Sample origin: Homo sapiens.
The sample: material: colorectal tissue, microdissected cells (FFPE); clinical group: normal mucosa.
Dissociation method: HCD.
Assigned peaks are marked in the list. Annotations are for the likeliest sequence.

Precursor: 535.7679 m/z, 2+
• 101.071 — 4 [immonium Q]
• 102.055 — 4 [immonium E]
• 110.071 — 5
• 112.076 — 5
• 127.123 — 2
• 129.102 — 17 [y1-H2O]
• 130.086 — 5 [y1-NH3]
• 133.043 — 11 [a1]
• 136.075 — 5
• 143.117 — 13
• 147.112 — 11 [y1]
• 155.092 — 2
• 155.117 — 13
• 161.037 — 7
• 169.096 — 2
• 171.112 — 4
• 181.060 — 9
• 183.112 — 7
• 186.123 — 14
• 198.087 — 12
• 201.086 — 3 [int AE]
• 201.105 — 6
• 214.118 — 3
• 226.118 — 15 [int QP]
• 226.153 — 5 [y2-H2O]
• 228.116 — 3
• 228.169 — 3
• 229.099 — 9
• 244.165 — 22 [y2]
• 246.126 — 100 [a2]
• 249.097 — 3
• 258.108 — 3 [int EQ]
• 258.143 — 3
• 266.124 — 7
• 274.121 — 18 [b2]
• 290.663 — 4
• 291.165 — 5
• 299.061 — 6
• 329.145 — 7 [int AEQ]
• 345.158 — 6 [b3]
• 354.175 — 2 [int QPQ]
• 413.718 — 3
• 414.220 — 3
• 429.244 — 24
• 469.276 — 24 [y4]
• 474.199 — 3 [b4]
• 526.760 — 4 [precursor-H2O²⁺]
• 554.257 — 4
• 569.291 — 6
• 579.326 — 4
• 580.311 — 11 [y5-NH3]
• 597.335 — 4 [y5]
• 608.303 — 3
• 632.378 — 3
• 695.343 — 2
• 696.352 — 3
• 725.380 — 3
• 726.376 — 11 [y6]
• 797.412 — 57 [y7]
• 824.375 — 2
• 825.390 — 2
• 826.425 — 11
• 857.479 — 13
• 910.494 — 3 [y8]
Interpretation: C(+57.02)IAEQPQPK, probability 0.99
PTMs: carbamidomethylation on C1
Precursor error: -1.3 ppm
Intensity explained: 59%
Protein: CDC42 small effector protein 2 (CDC42SE2, Q9NRR3)
Location: 11-19
Taxon: Homo sapiens
Precursor neutral mass: 1069.521 Da